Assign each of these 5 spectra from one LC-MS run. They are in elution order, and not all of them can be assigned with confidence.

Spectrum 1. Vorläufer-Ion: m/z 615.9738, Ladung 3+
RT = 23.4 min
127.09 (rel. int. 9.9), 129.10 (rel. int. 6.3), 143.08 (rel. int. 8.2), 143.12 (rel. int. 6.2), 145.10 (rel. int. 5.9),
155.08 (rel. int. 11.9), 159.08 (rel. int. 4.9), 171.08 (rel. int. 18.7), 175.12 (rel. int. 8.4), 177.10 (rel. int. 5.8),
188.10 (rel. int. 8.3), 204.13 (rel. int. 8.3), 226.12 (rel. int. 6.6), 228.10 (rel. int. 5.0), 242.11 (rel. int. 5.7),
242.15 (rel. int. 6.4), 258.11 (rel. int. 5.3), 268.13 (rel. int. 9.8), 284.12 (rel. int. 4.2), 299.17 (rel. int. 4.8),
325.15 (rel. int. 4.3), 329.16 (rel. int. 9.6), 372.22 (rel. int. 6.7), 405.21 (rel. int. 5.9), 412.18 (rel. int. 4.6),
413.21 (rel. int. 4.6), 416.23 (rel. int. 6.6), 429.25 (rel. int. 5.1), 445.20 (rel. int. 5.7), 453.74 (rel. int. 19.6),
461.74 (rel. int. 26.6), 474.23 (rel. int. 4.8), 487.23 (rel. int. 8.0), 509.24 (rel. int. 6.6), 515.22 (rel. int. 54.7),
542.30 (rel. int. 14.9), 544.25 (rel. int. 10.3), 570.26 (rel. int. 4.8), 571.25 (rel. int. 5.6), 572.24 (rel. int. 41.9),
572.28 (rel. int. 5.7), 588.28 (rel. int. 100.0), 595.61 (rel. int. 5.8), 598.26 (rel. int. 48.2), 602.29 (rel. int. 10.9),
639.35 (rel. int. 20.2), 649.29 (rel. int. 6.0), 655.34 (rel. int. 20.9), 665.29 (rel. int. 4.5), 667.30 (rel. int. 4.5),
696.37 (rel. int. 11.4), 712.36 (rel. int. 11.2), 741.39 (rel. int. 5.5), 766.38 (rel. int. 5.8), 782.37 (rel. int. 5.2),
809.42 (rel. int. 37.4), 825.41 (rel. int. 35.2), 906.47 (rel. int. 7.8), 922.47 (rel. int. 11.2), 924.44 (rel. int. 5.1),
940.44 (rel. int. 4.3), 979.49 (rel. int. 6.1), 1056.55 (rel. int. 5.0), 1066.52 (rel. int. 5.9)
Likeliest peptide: TGPP(ox)GPSGISGPP(ox)GP(ox)P(ox)GPAGK
Posterior probability: 40%
Next best: TGPP(ox)GPSGISGP(ox)P(ox)GPP(ox)GPAGK (prob. 25%)
The site of the modification is ambiguous.
Annotated peaks (best match): 129.10 is y1-H2O, 159.08 is b2, 204.13 is y2, 226.12 is int(GPA), 242.11 is int(GPS), 268.13 is int(GPP(ox)), 284.12 is int(P(ox)GP(ox)), 325.15 is int(GPP(ox)G), 372.22 is y4, 412.18 is int(P(ox)GPSG), 413.21 is y9²⁺, 429.25 is y5, 461.74 is y10²⁺, 509.24 is int(PP(ox)GPSG), 542.30 is y6, 649.29 is b8-H2O, 655.34 is y7, 667.30 is b8, 712.36 is y8, 825.41 is y9, 922.47 is y10, 924.44 is b11, 979.49 is y11, 1066.52 is y12

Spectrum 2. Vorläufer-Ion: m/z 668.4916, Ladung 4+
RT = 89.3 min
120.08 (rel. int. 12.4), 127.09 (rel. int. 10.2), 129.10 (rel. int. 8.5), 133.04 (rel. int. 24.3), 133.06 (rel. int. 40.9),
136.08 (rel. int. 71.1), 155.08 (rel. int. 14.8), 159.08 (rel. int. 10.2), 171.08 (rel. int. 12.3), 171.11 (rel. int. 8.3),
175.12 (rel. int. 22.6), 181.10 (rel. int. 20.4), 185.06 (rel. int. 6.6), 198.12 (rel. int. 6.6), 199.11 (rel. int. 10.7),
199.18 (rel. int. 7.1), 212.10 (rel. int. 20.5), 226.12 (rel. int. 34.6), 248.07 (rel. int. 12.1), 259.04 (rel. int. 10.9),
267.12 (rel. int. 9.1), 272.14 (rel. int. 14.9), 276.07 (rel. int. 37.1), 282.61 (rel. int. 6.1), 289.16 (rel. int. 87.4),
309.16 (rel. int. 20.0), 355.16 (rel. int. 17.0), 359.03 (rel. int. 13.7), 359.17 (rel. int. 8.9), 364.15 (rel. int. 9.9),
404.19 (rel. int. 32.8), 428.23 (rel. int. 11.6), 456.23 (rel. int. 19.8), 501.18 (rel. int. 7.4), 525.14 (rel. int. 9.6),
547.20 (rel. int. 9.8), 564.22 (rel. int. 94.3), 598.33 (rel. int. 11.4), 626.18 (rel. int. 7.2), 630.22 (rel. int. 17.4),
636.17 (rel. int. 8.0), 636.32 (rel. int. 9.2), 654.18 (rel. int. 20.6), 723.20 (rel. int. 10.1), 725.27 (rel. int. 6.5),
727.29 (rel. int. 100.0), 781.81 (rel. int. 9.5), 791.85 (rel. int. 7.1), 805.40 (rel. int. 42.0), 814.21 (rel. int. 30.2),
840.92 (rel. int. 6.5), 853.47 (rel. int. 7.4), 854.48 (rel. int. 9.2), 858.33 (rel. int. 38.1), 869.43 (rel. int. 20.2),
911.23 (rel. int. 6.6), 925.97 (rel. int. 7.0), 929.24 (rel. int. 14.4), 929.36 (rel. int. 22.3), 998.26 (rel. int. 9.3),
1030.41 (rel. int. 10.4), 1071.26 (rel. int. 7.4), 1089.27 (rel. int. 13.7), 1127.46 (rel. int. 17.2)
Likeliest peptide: DC(cam)PQEC(cam)DC(cam)PPNFPTAMYC(cam)DNR, carrying an aluminium ion in place of three protons (+23.958 Da) at an undetermined site
Posterior probability: 90%
Next best: none close
Annotated peaks: 120.08 is immonium F, 133.04 is immonium C(cam), 136.08 is immonium Y, 171.11 is int(PT-CO), 175.12 is y1, 181.10 is int(PT-H2O), 198.12 is int(PQ-CO), 199.11 is int(PT), 212.10 is int(PN), 226.12 is int(PQ), 248.07 is a2, 272.14 is y2-NH3, 276.07 is b2, 282.61 is y4²⁺, 289.16 is y2, 309.16 is int(PPN), 359.17 is int(PNF), 364.15 is y5²⁺, 404.19 is y3, 456.23 is int(PPNF), 501.18 is b4, 547.20 is y4-NH3, 564.22 is y4, 626.18 is a5, 636.17 is b5-H2O, 654.18 is b5, 727.29 is y5, 791.85 is y13²⁺, 814.21 is b6, 858.33 is y6, 911.23 is b7-H2O, 929.24 is b7, 929.36 is y7, 1030.41 is y8, 1071.26 is b8-H2O, 1089.27 is b8, 1127.46 is y9

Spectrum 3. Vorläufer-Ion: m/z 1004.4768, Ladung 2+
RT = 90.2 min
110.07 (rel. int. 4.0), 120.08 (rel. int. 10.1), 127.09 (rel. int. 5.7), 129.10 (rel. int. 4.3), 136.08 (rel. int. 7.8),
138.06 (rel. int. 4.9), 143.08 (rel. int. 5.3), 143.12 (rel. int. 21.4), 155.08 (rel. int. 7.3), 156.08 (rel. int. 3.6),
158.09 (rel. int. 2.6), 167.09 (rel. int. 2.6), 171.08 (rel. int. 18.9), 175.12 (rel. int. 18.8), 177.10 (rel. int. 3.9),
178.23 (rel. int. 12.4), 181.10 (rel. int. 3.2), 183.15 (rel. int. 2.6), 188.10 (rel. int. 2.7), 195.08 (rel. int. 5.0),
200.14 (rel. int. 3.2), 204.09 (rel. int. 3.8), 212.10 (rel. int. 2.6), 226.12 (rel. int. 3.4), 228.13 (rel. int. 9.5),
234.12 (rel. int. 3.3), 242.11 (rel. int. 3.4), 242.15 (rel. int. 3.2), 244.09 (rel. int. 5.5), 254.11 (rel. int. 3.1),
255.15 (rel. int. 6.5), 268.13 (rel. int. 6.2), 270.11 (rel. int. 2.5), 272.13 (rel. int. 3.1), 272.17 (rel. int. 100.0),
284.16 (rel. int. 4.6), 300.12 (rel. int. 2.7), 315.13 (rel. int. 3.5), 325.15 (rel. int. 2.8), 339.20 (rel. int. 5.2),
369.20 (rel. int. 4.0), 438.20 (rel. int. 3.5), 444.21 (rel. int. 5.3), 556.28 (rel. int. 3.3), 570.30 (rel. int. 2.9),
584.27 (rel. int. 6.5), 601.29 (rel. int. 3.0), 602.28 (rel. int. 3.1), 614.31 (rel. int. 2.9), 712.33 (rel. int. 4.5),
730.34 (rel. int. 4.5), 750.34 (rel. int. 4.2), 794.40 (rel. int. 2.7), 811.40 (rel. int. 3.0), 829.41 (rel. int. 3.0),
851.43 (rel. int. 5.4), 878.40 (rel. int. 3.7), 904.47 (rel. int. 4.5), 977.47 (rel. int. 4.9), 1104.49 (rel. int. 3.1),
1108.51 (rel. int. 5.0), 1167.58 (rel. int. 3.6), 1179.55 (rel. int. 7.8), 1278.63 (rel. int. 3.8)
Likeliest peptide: (cam)-IGTDGTQVAMVQFTDDPR
Posterior probability: 70%
Next best: none close
Annotated peaks: 120.08 is immonium F, 143.12 is a1, 158.09 is y1-NH3, 175.12 is y1, 200.14 is a2, 228.13 is b2, 255.15 is y2-NH3, 272.17 is y2, 444.21 is b4, 584.27 is b6-H2O, 602.28 is b6, 712.33 is b7-H2O, 730.34 is b7, 750.34 is y6, 811.40 is b8-H2O, 829.41 is b8, 878.40 is y7, 977.47 is y8, 1108.51 is y9, 1179.55 is y10, 1278.63 is y11

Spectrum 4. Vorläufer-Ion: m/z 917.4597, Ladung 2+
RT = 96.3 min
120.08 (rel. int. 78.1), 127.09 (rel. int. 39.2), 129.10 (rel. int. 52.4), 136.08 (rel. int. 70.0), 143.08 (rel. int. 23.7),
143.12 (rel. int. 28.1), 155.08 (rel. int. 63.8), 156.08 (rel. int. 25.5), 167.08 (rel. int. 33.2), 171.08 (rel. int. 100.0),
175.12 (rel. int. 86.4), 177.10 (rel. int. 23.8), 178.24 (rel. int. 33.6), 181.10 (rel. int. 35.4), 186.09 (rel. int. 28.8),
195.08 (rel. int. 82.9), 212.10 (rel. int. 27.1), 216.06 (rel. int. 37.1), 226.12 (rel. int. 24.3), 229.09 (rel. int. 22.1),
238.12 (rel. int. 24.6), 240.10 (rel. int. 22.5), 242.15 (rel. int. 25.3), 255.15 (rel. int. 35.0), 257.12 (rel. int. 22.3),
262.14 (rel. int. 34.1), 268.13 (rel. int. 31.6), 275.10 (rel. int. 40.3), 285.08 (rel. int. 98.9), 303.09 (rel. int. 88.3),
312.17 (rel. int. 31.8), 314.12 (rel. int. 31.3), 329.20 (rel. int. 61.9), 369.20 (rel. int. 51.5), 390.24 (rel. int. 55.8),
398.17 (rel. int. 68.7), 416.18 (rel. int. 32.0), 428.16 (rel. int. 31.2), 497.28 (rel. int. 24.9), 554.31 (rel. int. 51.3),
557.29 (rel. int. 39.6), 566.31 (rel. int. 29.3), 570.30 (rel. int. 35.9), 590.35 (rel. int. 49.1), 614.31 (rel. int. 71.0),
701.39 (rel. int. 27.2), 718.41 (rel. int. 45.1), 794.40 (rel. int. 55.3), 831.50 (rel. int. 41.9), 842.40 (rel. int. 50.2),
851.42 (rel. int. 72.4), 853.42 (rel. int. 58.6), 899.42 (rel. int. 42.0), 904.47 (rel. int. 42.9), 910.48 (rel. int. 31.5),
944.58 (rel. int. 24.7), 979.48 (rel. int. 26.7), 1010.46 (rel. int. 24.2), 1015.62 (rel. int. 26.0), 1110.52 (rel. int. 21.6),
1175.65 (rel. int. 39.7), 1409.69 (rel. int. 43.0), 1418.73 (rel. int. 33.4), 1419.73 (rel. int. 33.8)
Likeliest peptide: (carb)-GDSIDQC(cam)ALIQSIKDK
Posterior probability: 85%
Next best: none close
PTMs: carbamylation on the N-terminus and carbamidomethylation on C7 | Explained intensity: 30%
Annotated peaks: 129.10 is y1-H2O, 216.06 is b2, 262.14 is y2, 275.10 is a3, 285.08 is b3-H2O, 303.09 is b3, 390.24 is y3, 398.17 is b4-H2O, 416.18 is b4, 590.35 is y5, 701.39 is y6-NH3, 718.41 is y6, 831.50 is y7, 944.58 is y8, 1015.62 is y9, 1175.65 is y10, 1418.73 is y12, 1419.73 is y12 iso1

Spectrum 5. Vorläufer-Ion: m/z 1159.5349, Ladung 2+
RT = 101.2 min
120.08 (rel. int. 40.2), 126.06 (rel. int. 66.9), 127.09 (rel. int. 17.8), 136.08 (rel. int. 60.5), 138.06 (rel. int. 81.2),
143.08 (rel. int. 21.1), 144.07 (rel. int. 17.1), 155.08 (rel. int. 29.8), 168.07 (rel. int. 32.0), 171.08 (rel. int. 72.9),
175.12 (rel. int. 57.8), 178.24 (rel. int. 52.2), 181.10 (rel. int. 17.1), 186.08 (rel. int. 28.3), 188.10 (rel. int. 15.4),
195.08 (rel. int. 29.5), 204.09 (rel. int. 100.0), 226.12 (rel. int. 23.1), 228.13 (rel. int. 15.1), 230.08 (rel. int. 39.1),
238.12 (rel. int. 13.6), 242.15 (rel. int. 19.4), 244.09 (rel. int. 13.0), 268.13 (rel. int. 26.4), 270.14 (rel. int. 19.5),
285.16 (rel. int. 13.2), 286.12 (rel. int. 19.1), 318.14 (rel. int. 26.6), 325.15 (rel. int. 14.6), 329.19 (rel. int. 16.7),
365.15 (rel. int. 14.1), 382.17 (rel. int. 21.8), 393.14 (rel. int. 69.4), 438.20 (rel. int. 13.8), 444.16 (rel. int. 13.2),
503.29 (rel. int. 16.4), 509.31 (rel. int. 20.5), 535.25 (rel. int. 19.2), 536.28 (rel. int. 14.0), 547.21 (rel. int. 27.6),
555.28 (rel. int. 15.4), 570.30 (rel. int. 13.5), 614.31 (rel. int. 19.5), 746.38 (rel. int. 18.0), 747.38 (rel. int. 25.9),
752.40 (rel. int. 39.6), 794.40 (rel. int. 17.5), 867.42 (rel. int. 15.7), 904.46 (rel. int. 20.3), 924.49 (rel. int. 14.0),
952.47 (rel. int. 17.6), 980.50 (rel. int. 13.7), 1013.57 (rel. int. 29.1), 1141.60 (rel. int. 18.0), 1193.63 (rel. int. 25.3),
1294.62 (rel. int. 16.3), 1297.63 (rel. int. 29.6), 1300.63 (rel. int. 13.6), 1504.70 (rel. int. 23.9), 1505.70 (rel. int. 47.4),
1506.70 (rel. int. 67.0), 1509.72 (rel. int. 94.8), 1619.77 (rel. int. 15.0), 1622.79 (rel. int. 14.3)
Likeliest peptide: NDYATMLPDSTEIDQDTINR(+6)
Posterior probability: 90%
Next best: none close
PTMs: a heavy SILAC label on R20 | Explained intensity: 24%
Annotated peaks: 136.08 is immonium Y, 230.08 is b2, 365.15 is a3, 393.14 is b3, 509.31 is y4, 547.21 is b5-H2O, 752.40 is y6, 867.42 is y7, 980.50 is y8, 1297.63 is y11, 1509.72 is y13, 1622.79 is y14

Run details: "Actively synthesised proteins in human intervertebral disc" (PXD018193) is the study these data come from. Organism: Homo sapiens. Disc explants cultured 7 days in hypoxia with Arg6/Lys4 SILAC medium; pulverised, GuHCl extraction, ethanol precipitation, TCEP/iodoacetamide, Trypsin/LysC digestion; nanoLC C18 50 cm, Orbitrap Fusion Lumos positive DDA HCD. Conditions of this sample: material: annulus fibrosus; clinical group: adolescent idiopathic scoliosis (young, non-degenerated); treatment: ex vivo explant culture with heavy arginine and lysine in hypoxia (1% oxygen); time: 7 days; medium: arginine- and lysine-free alpha-MEM with 10% dialysed FBS, Arg6 and Lys4. Cleaved with trypsin. Instrument: Orbitrap Fusion Lumos (fragmentation by HCD).